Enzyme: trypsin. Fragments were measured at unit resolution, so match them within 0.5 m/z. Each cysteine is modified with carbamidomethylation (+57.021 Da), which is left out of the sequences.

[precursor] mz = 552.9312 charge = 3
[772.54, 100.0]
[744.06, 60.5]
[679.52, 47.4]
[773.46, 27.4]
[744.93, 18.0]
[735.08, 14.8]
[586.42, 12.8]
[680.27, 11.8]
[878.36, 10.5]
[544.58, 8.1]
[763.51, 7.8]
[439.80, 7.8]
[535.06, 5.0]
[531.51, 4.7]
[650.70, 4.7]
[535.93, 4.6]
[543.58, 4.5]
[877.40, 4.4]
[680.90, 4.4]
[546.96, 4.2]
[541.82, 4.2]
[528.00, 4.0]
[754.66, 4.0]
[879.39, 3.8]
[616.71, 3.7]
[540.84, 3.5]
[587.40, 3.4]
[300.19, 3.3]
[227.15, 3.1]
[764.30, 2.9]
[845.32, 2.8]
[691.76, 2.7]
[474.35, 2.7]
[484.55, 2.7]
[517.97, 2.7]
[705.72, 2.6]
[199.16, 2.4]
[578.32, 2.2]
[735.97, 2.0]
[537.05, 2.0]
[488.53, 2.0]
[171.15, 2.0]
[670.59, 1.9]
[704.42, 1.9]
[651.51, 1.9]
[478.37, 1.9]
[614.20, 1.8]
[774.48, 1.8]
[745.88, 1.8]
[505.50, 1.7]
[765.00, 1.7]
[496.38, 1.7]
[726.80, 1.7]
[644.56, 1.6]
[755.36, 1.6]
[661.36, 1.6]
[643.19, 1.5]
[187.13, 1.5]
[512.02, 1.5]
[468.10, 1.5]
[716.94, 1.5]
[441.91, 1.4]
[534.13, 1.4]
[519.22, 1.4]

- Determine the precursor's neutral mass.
  1655.772 Da, from (m/z − 1.00728) × 3.

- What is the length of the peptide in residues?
  It contains 15 residues.

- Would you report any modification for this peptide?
  Negative.

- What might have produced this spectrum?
  LGEGEGTMTKEEFTK (firm)

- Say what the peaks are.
  * 586.42 = y(10)++
* 679.52 = y(12)++
* 744.06 = y(13)++
* 772.54 = y(14)++
* 300.19 = b(3)
* 735.08 = y(13)-H2O++

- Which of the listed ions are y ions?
  y10, y12, y13 and y14.

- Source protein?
  Sorting nexin (CGI_10006896, K1PEW1), residues 111 to 125.

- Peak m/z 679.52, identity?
  The signal at m/z 679.52 corresponds to y(12)++, namely the last 12 residues (GEGTMTKEEFTK), charge 2+.

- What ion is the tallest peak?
  m/z 772.54: y(14)++, the last 14 residues (GEGEGTMTKEEFTK), charge 2+.